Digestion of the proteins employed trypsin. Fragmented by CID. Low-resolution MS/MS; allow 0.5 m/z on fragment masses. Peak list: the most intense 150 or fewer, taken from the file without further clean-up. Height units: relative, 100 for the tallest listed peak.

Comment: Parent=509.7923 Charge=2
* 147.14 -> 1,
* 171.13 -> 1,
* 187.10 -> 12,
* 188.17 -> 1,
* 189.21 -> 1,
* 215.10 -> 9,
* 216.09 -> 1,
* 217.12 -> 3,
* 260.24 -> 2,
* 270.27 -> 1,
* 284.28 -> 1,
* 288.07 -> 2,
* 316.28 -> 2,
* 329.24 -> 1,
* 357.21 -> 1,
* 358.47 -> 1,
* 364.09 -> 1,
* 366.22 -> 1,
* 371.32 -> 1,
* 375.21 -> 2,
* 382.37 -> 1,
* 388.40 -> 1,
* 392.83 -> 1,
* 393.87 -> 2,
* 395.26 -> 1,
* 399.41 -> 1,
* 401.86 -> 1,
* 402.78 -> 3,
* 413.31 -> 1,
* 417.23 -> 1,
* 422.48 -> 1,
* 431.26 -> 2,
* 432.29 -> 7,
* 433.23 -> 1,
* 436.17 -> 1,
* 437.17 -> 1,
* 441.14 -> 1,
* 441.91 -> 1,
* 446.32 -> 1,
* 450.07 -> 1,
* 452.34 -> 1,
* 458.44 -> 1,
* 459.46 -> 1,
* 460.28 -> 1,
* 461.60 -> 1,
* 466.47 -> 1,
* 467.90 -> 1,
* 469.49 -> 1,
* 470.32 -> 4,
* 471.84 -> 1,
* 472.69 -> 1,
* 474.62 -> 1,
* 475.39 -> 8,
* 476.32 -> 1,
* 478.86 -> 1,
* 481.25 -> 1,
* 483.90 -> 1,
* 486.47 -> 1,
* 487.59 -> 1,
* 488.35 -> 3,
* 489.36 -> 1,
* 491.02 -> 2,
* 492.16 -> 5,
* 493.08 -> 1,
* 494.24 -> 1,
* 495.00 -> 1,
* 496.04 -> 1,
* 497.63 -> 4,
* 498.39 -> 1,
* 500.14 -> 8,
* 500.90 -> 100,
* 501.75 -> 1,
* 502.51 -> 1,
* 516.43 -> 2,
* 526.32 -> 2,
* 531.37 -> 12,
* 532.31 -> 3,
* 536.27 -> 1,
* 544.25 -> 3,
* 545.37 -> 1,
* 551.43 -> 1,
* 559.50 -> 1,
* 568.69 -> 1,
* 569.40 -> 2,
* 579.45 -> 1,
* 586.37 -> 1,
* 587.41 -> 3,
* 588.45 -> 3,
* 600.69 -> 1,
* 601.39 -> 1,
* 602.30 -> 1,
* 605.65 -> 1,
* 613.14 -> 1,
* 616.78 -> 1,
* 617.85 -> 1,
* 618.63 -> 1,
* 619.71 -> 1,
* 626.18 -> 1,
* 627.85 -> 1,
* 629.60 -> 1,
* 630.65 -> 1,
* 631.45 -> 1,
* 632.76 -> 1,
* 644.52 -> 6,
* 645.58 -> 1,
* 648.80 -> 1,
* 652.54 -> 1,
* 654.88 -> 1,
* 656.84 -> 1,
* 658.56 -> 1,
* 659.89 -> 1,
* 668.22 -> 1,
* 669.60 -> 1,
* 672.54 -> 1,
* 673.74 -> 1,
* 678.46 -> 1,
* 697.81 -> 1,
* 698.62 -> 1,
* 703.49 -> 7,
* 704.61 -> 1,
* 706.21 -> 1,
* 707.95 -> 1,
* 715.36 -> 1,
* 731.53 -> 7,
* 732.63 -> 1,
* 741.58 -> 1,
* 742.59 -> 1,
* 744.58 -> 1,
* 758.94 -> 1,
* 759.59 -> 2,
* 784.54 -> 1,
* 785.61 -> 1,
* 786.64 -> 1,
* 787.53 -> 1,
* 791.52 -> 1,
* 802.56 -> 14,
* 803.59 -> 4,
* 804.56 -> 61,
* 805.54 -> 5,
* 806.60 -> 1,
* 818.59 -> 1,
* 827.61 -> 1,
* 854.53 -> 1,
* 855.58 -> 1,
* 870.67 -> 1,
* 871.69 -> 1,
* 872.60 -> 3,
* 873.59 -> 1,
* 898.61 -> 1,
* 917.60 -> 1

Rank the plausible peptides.
TLTDISQIK
ID confidence: 99%

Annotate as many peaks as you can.
a2 187.10, b2 215.10, y2 260.24, y7++ 402.78, y4 475.39, y4 M+1 476.32, precursor-H2O++ 500.90, b5 544.25, b5 M+1 545.37, y5 588.45, y6 703.49, y6 M+1 704.61, a7 731.53, b7 759.59, y7 804.56, y7 M+1 805.54, b8 872.60, b8 M+1 873.59

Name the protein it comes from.
Uncharacterized protein (SAMN02745229_03921, A0A1M6FIF5, Butyrivibrio fibrisolvens), residues 128 to 136.

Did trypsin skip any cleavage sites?
None present.

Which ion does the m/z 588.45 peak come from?
The peak at m/z 588.45 is y5: the last 5 residues (ISQIK), charge 1+.